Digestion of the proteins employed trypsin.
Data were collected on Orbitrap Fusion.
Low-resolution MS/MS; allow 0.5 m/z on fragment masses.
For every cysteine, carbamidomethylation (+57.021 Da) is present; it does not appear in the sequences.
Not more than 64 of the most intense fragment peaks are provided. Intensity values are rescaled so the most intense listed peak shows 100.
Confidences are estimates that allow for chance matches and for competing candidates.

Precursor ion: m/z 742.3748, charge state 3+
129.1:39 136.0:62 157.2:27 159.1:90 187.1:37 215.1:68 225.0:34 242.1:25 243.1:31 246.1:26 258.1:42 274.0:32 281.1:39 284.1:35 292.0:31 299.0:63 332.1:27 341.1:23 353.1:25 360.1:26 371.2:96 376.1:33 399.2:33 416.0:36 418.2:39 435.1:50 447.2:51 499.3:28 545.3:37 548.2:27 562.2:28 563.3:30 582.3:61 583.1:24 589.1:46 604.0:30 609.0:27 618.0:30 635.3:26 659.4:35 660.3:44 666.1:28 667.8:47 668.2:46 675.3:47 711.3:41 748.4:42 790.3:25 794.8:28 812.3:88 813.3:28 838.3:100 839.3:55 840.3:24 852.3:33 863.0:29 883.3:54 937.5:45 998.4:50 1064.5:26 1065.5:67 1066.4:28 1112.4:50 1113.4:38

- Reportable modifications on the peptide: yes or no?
  No, none.

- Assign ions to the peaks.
  y1-18 (129.1); immonium Y (136.0); a2 (215.1); b2 (243.1); y3 (332.1); b3-18 (353.1); b3 (371.2); y4 (447.2); y5 (562.2); y6 (675.3); y7 (838.3); y7 iso1 (839.3); y8 (937.5); y9 (1065.5); y9 iso1 (1066.4)

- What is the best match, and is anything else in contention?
    LEQLQEQYQQVYLDDKGK | near certain

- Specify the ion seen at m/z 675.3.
  The peak at m/z 675.3 comes from y6, that is, the last 6 residues (LDDKGK), charge 1+.